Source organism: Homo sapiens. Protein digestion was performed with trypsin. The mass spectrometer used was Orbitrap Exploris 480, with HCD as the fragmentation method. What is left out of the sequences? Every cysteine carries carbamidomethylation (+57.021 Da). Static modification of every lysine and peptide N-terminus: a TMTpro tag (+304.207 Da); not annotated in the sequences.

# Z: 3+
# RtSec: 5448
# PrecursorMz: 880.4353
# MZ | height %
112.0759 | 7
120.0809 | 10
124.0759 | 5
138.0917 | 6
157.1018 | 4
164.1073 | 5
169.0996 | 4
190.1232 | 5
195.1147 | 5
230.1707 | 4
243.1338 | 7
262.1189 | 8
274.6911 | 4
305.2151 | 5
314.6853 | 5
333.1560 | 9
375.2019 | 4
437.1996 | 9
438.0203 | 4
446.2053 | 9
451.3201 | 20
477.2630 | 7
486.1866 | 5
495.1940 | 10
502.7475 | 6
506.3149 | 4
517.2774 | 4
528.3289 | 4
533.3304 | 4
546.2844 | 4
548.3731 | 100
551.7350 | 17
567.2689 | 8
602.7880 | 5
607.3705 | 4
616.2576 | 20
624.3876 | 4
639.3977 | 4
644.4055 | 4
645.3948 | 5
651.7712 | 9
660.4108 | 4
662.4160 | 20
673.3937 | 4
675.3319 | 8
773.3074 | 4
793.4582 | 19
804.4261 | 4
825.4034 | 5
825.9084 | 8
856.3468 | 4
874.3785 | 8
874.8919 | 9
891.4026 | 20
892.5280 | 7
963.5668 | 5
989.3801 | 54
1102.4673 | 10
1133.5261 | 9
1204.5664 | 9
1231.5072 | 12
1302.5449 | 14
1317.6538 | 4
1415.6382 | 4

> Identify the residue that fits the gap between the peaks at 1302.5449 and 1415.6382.
A residue mass of 113.0841, that of leucine or isoleucine (L/I), matches the observed gap of 113.0933.

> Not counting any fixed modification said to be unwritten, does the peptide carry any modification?
Yes. Reportable: phosphorylation on S3.

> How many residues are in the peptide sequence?
18 residues.

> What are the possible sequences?
1. GDS[Phospho]ETDLEALFNAVMNPK - almost certain

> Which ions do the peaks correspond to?
120.0809 immonium F | 243.1338 int LE | 262.1189 int FN | 274.6911 y2++ | 305.2151 whole tag | 333.1560 int FNA | 375.2019 int LFN | 451.3201 y1 | 477.2630 b2 | 546.2844 b3-H3PO4 | 548.3731 y2 | 644.4055 y3-H2O | 645.3948 y3-NH3 | 662.4160 y3 | 675.3319 b4-H3PO4 | 773.3074 b4 | 793.4582 y4 | 856.3468 b5-H2O | 891.4026 b6-H3PO4 | 892.5280 y5 | 963.5668 y6 | 989.3801 b6 | 1102.4673 b7 | 1133.5261 b8-H3PO4 | 1204.5664 b9-H3PO4 | 1231.5072 b8 | 1302.5449 b9 | 1317.6538 b10-H3PO4 | 1415.6382 b10

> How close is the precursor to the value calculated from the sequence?
Theoretical m/z = 880.4355, thus error = -0.2 ppm.

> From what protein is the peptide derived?
Transcriptional coactivator YAP1 (YAP1, P46937), residues 59 to 76.

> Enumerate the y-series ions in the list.
y1, y2, y3, y4, y5 and y6.